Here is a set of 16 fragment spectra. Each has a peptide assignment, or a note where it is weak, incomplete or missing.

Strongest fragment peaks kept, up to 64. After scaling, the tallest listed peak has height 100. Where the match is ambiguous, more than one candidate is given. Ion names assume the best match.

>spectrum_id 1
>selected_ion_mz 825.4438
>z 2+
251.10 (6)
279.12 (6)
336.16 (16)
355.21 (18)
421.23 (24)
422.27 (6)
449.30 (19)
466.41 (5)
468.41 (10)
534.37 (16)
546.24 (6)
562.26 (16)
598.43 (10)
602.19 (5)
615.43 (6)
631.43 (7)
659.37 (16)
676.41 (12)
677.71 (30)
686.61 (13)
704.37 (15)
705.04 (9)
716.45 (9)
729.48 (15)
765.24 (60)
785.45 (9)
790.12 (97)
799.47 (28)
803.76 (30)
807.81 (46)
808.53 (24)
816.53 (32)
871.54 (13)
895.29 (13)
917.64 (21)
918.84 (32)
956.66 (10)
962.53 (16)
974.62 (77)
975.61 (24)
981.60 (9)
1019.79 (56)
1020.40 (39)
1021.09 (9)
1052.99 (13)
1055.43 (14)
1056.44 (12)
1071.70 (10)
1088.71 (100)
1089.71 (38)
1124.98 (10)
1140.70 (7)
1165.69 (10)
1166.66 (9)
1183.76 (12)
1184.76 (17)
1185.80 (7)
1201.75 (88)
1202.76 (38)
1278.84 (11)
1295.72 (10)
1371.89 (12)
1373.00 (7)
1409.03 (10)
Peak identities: 355.21 (y3 +LSK[Label:13C(6)15N(2)]); 468.41 (y4 +I); 615.43 (y5 +F); 729.48 (y6 +N); 917.64 (y8 +TS); 974.62 (y9 +G); 1088.71 (y10 +N); 1201.75 (y11 +L); 1371.89 (y13 +GI); 686.61 (y13 2+); 279.12 (b2 +FM); 336.16 (b3 +G); 449.30 (b4 +I); 562.26 (b5 +L); 676.41 (b6 +N); 1295.72 (b12); 598.43 (y5-NH3); 799.47 (y7-NH3); 956.66 (y9-H2O); 1071.70 (y10-NH3); 1183.76 (y11-H2O); 1184.76 (y11-NH3); 659.37 (b6-NH3); 716.45 (b7-NH3); 1165.69 (b11-NH3); 251.10 (a2); 421.23 (a4); 534.37 (a5); 975.61 (y9 isotope); 1089.71 (y10 isotope); 1166.66 (b11-NH3 isotope); 1185.80 (y11-NH3 isotope); 1202.76 (y11 isotope); 1373.00 (y13 isotope)
Ranking:
1. FMGILNGTSNFILSK[Label:13C(6)15N(2)]: firm
Residues the ladder does not order: F1-M2, T8-S9, L13-K15

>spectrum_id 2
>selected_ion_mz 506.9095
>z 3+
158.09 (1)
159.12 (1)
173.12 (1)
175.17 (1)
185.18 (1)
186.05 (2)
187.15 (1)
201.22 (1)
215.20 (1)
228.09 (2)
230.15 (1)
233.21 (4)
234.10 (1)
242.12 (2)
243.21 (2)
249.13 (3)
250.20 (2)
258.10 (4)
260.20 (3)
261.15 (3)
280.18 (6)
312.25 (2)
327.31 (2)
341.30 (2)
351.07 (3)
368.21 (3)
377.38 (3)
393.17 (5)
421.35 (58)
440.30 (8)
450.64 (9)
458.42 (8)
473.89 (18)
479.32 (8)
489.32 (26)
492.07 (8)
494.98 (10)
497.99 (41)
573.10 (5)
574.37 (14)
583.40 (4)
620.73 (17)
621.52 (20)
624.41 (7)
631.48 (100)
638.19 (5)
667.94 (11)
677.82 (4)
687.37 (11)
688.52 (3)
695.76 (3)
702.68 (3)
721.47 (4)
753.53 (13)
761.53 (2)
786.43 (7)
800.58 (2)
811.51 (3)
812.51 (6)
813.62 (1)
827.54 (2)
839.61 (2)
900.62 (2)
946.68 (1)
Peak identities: no ion series assigned
Ranking: no reliable match

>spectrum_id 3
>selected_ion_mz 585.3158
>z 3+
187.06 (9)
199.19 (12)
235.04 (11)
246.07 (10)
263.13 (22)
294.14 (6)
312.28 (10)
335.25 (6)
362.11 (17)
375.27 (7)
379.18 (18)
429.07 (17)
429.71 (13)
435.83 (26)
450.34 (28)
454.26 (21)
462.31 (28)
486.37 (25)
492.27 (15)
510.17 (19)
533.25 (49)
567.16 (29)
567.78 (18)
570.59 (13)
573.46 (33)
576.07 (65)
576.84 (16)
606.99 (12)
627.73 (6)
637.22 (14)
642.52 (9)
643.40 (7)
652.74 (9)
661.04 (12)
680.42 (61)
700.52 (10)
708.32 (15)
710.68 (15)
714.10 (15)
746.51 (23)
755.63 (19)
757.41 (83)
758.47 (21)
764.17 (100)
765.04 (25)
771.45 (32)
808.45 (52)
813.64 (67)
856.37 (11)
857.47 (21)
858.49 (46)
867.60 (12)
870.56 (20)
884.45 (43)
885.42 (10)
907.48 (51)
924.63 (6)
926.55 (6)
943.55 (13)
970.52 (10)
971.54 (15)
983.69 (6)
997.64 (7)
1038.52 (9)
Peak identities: 335.25 (y3 +TSK); 450.34 (y4 +D); 294.14 (y5 2+ +H); 700.52 (y6 +L); 757.41 (y7 +G); 870.56 (y8 +I); 983.69 (y9 +I); 492.27 (y9 2+); 764.17 (y14 2+); 813.64 (y15 2+ +V); 642.52 (b6); 771.45 (b7 +E); 884.45 (b8 +I); 997.64 (b9 +I); 710.68 (b13 2+); 435.83 (y8 2+ or b12 3+); 758.47 (y7 isotope); 885.42 (b8 isotope)
Ranking:
1. KVGEEVEIIGLHDTSK: firm
Residues the ladder does not order: G3-V6, T14-K16

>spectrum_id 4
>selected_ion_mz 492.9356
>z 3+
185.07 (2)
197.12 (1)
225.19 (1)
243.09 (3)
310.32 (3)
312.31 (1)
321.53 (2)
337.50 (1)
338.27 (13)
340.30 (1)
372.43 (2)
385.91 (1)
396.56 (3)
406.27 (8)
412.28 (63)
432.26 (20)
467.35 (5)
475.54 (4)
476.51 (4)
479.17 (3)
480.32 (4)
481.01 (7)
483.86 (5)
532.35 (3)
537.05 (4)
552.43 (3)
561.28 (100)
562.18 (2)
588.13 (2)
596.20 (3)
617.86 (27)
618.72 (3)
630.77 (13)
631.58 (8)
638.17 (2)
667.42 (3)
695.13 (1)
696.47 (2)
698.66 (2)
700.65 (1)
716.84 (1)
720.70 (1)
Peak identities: 432.26 (y7 2+); 561.28 (y9 2+ +EE); 617.86 (y10 2+ +I); 412.28 (y10 3+); 243.09 (b2 +EI); 532.35 (y4-H2O); 338.27 (b3-H2O); 596.20 (b5-H2O); 667.42 (b6-H2O)
Ranking:
1. EIIEEALEQAR[Label:13C(6)15N(4)]R[Label:13C(6)15N(4)]: firm
Residues the ladder does not order: E1-I2, A6-R12

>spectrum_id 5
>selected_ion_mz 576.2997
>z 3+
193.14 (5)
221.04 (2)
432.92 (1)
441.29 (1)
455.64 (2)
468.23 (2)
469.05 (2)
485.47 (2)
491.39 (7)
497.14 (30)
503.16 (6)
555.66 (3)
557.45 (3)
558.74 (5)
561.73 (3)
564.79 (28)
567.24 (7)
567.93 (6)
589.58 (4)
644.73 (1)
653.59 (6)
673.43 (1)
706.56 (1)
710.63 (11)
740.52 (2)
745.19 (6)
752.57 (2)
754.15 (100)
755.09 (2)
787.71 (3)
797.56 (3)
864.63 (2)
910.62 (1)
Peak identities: 589.58 (y11 2+); 653.59 (y12 2+ +Q); 710.63 (y13 2+ +N); 754.15 (y14 2+ +S); 557.45 (y15 3+ +Y); 221.04 (b2 +GY); 497.14 (y14-H2O 3+); 193.14 (a2)
Ranking:
1. GYSNQEIASASHITIK[Label:13C(6)15N(2)]: good
Residues the ladder does not order: E6-K16

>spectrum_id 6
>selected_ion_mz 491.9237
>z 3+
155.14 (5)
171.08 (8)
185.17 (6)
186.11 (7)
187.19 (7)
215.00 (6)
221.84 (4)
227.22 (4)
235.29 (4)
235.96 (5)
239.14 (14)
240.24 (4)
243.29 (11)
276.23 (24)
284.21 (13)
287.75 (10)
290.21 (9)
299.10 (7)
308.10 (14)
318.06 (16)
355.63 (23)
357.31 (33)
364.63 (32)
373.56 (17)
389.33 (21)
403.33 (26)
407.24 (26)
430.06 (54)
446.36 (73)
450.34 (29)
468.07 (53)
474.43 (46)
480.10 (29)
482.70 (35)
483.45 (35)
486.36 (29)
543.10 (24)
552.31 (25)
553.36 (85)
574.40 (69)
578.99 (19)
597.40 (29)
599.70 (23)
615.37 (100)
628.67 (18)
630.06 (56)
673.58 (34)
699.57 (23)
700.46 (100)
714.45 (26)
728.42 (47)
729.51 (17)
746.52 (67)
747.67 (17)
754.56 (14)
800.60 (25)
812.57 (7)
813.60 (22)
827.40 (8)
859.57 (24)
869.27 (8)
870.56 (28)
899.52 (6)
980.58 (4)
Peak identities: 276.23 (y2 +TR); 389.33 (y3 +I); 446.36 (y4 +G); 574.40 (y5 +Q); 287.75 (y5 2+); 673.58 (y6 +V); 859.57 (y8 +GQ[Deamidated]); 486.36 (b5); 615.37 (b6 +E); 597.40 (b6-H2O)
Ranking:
1. TLDGVEGQ[Deamidated]VQGITR: good
2. TLDGVEGQVQ[Deamidated]GITR: speculative
The doubt is over which residue is modified.
Residues the ladder does not order: T1-V5, G7-Q8, T13-R14

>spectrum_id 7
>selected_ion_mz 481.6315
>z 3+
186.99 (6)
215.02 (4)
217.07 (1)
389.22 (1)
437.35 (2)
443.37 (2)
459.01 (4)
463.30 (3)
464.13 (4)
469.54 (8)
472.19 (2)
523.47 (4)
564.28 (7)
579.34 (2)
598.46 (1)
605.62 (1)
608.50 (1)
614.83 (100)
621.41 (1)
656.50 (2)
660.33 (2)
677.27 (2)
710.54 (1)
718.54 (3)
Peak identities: 564.28 (y10 2+); 614.83 (y11 2+ +T); 215.02 (b2 +DV); 472.19 (b9-H2O 2+); 186.99 (a2)
Ranking:
1. DVTIEAVK[Label:13C(6)15N(2)]PLLTK[Label:13C(6)15N(2)]: fair

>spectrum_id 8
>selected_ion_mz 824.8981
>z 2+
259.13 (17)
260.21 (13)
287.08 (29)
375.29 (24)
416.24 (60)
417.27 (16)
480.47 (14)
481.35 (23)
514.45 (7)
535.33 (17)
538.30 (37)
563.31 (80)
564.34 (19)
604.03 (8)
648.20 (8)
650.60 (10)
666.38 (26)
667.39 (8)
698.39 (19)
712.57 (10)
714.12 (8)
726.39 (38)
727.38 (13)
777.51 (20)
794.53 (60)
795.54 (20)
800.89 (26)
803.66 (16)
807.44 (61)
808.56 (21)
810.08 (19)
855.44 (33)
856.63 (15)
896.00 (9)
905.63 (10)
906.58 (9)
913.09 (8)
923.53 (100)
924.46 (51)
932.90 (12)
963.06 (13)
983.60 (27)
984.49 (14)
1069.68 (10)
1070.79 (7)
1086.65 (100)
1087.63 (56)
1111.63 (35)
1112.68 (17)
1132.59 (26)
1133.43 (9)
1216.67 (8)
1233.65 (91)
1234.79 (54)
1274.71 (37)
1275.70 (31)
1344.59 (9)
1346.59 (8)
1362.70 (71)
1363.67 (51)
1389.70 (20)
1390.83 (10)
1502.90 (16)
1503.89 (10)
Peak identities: 375.29 (y3 +DIK); 538.30 (y4 +Y); 666.38 (y5 +Q); 794.53 (y6 +Q); 923.53 (y7 +E); 1086.65 (y8 +Y); 1233.65 (y9 +F); 1362.70 (y10 +E); 416.24 (b3 +[Delta:H(2)C(2)]-LFE); 563.31 (b4 +F); 726.39 (b5 +Y); 855.44 (b6 +E); 983.60 (b7 +Q); 1111.63 (b8 +Q); 1274.71 (b9 +Y); 1389.70 (b10 +D); 777.51 (y6-NH3); 1216.67 (y9-NH3); 259.13 (a2); 535.33 (a4); 698.39 (a5); 417.27 (b3 isotope); 564.34 (b4 isotope); 667.39 (y5 isotope); 727.38 (b5 isotope); 795.54 (y6 isotope); 856.63 (b6 isotope); 924.46 (y7 isotope); 984.49 (b7 isotope); 1087.63 (y8 isotope); 1112.68 (b8 isotope); 1234.79 (y9 isotope); 1275.70 (b9 isotope); 1363.67 (y10 isotope); 1390.83 (b10 isotope)
Ranking:
1. [Delta:H(2)C(2)]-LFEFYEQQYDIK: good
Residues the ladder does not order: L1-F2, I11-K12

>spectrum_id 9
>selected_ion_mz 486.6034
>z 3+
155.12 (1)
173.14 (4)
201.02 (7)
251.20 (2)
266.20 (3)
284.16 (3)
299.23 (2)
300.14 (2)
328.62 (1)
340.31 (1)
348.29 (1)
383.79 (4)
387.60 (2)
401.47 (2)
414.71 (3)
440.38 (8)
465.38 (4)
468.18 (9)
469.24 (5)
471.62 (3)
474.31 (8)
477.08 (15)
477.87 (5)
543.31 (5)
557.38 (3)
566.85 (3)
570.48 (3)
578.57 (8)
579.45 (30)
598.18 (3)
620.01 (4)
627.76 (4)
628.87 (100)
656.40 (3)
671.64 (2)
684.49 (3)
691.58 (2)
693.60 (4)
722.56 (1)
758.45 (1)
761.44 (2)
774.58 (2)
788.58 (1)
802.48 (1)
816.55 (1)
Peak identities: 802.48 (y6); 628.87 (y10 2+); 201.02 (b2 +EA); 557.38 (b5 +TVR); 284.16 (b3-H2O); 173.14 (a2)
Ranking:
1. EATVRVLIE[Carbamidomethyl]NEK: speculative
2. EATVRVLIENE[Carbamidomethyl]K: speculative
3. EATVRVLIENEK[Carbamidomethyl]: speculative
The doubt is over which residue is modified.

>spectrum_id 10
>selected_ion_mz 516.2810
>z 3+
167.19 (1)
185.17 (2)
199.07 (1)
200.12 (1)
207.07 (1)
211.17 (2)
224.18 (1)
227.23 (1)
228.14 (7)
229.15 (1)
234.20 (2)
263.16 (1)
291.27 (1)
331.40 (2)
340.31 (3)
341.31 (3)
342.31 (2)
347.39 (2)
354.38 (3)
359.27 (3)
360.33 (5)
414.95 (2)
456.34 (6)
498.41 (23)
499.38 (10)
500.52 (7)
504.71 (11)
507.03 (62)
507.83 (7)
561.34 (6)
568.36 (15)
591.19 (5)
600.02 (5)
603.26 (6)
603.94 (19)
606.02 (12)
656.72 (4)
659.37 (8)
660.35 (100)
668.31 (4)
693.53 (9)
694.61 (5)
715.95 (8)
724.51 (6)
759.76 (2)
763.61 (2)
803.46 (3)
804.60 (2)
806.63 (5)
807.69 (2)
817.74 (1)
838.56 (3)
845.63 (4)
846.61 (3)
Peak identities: 603.94 (y11 2+); 660.35 (y12 2+ +L); 724.51 (y13 2+ +Q); 228.14 (b2 +VQ); 211.17 (b2-NH3); 504.71 (b10-H2O 2+); 568.36 (b6 or y10 2+)
Ranking:
1. VQLAGVTDQNEAR[Label:13C(6)15N(4)]K[Label:13C(6)15N(2)]: tentative

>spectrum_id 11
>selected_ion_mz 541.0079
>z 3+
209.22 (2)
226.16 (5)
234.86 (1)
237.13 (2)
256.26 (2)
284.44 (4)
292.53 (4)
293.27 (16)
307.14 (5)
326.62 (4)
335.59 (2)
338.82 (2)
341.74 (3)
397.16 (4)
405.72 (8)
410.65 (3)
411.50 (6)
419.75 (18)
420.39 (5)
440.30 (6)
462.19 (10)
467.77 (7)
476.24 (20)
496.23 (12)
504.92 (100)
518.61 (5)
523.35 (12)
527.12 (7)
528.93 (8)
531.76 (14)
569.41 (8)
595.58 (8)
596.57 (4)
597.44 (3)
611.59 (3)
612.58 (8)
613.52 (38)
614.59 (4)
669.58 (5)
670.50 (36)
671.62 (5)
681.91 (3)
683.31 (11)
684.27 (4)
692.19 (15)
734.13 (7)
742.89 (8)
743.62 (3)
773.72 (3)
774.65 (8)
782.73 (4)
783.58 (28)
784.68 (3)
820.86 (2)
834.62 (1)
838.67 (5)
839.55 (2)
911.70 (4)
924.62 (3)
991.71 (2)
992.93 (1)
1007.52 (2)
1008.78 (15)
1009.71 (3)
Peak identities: 440.30 (y4); 569.41 (y5 +E); 670.50 (y6 +T); 783.58 (y7 +I); 911.70 (y8 +Q); 1008.78 (y9 +P); 504.92 (y9 2+); 742.89 (y13 2+); 613.52 (b5); 838.67 (b7 +PQ); 419.75 (b7 2+); 476.24 (b8 2+ +I); 527.12 (b9 2+ +T); 683.31 (b12 2+ +EAL); 595.58 (b5-H2O); 614.59 (b5 isotope); 671.62 (y6 isotope); 784.68 (y7 isotope); 839.55 (b7 isotope); 1009.71 (y9 isotope)
Ranking:
1. K[Label:13C(6)15N(2)]K[Label:13C(6)15N(2)]QIVPQITEALTK[Label:13C(6)15N(2)]: firm
Residues the ladder does not order: K2-V5, A11-L12, T13-K14

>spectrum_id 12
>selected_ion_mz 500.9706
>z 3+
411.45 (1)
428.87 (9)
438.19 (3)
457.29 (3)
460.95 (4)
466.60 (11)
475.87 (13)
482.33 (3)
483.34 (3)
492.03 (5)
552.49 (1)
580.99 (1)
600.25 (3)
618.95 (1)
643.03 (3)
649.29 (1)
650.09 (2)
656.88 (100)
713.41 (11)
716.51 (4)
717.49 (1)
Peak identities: 600.25 (b10 2+); 656.88 (b11 2+ +I); 713.41 (b12 2+ +L)
Ranking:
1. VK[Label:13C(6)15N(2)]TQIEELK[Label:13C(6)15N(2)]NILG: fair

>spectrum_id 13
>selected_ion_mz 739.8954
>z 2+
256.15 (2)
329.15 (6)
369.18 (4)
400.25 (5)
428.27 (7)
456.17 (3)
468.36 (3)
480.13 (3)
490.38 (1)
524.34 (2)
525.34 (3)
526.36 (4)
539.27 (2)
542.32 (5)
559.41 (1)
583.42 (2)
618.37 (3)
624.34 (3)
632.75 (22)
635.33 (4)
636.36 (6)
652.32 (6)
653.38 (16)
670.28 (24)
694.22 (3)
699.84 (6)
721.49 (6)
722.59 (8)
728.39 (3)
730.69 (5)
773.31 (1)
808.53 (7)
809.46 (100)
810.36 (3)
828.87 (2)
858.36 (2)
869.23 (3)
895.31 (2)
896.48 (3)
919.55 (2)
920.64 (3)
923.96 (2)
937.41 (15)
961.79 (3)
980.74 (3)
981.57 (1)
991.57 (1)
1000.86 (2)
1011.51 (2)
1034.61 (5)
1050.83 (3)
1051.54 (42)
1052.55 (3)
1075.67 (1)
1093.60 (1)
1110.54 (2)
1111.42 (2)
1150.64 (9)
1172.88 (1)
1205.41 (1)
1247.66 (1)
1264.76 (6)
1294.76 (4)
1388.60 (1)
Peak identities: 256.15 (y2 +AR[Label:13C(6)15N(4)]); 369.18 (y3 +L); 468.36 (y4 +V); 583.42 (y5 +D); 809.46 (y7 +PE); 937.41 (y8 +Q); 1051.54 (y9 +N); 526.36 (y9 2+); 1150.64 (y10 +V); 1264.76 (y11 +N); 632.75 (y11 2+); 329.15 (b3 +TLN); 428.27 (b4 +V); 542.32 (b5 +N); 670.28 (b6 +Q); 896.48 (b8 +PE); 1011.51 (b9 +D); 1110.54 (b10 +V); 1294.76 (b12 +LA); 919.55 (y8-H2O); 1034.61 (y9-NH3); 524.34 (b5-H2O); 525.34 (b5-NH3); 652.32 (b6-H2O); 653.38 (b6-NH3); 400.25 (a4); 810.36 (y7 isotope); 1052.55 (y9 isotope); 1111.42 (b10 isotope)
Ranking:
1. TLNVNQPEDVLAR[Label:13C(6)15N(4)]: firm
Residues the ladder does not order: T1-L2, P7-E8

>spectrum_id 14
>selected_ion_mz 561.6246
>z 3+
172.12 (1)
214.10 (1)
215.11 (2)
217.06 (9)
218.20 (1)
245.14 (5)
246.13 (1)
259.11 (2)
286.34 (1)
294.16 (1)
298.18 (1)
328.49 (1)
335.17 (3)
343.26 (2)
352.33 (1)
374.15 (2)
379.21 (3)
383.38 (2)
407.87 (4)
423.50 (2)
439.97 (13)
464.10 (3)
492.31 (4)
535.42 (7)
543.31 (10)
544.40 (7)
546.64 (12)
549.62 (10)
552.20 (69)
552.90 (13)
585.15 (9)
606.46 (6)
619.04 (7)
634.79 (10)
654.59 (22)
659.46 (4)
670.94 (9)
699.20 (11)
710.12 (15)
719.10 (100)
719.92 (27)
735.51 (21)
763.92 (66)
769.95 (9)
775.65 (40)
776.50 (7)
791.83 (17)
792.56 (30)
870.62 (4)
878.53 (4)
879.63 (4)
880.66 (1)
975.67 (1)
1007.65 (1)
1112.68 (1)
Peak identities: 335.17 (y3 +TSK); 379.21 (y7 2+); 870.62 (y8 +I); 1112.68 (y10 +EI); 606.46 (y11 2+ +V); 670.94 (y12 2+ +E); 735.51 (y13 2+ +E); 763.92 (y14 2+ +G); 343.26 (b3 +[Carbamidomethyl]-VGE); 217.06 (y2-NH3); 543.31 (a5)
Ranking:
1. [Carbamidomethyl]-VGEEVEIIGLHDTSK: fair

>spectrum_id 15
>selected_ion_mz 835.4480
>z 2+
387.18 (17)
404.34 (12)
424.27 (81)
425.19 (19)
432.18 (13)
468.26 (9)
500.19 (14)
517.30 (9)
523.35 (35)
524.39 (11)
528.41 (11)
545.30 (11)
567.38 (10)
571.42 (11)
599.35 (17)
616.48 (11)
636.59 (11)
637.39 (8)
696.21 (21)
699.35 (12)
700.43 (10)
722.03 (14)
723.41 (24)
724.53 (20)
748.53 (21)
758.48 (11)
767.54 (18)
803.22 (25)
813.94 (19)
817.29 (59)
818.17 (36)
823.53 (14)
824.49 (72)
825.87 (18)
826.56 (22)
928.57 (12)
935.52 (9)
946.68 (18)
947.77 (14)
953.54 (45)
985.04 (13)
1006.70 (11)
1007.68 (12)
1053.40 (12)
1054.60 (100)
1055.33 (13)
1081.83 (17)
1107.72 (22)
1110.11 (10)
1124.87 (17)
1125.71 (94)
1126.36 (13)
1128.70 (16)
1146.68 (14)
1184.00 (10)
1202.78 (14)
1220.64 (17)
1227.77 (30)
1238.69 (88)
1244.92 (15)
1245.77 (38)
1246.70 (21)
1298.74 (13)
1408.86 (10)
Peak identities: 468.26 (y4); 567.38 (y5 +V); 767.54 (y7 +AE); 824.49 (y8 +G); 953.54 (y9 +E); 1054.60 (y10 +T); 1125.71 (y11 +A); 1238.69 (y12 +L); 1408.86 (y14 +GI); 432.18 (b4); 545.30 (b5 +L); 616.48 (b6 +A); 1202.78 (b12); 935.52 (y9-H2O); 599.35 (b6-NH3); 699.35 (b7-H2O); 1298.74 (b13-NH3); 517.30 (a5); 826.56 (parent-H2O 2+)
Ranking:
1. FNGILATEGAEVLEAK[Label:13C(6)15N(2)]: firm
Residues the ladder does not order: F1-N2, G3-I4, A10-E11, L13-K16

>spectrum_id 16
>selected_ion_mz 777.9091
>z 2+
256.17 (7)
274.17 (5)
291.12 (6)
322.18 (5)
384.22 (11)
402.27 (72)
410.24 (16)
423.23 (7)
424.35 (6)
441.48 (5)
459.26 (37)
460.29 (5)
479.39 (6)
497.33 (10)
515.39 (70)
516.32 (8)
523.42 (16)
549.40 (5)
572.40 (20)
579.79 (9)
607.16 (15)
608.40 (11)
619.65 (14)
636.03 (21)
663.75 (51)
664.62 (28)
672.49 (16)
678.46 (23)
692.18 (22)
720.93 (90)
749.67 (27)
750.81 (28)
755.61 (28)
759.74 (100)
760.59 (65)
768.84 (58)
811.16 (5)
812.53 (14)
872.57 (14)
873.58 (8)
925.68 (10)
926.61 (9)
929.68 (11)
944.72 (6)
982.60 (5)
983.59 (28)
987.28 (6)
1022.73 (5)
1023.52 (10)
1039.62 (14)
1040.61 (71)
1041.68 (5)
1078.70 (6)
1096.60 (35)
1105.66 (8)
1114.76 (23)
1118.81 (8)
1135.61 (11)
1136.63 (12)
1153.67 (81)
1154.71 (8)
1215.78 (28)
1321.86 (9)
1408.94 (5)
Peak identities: 402.27 (y4); 515.39 (y5 +I); 872.57 (y8 +EID); 1114.76 (y10 +GK[Carbamidomethyl]); 1215.78 (y11 +T); 672.49 (y12 2+ +Q); 720.93 (y13 2+ +P); 441.48 (b4); 812.53 (b7 +GK[Carbamidomethyl]E); 925.68 (b8 +I); 1040.61 (b9 +D); 1153.67 (b10 +I); 1321.86 (b12 +PA); 1408.94 (b13 +S); 384.22 (y4-H2O); 497.33 (y5-H2O); 1039.62 (y9-H2O); 322.18 (b3-H2O); 423.23 (b4-H2O); 1023.52 (b9-NH3); 1135.61 (b10-H2O); 1136.63 (b10-NH3); 768.84 (parent-H2O 2+); 516.32 (y5 isotope); 873.58 (y8 isotope); 1041.68 (b9 isotope); 1154.71 (b10 isotope)
Ranking:
1. NPQTGK[Carbamidomethyl]EIDIPASK: tentative
2. NPQTGKE[Carbamidomethyl]IDIPASK: speculative
The doubt is over which residue is modified.

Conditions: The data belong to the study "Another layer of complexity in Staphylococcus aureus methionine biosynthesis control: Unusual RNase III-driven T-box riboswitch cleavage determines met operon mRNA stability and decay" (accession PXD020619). Species sampled: Staphylococcus aureus subsp. aureus str. Newman. The sample was digested using trypsin. Fragments were measured at unit resolution, so match them within 0.5 m/z.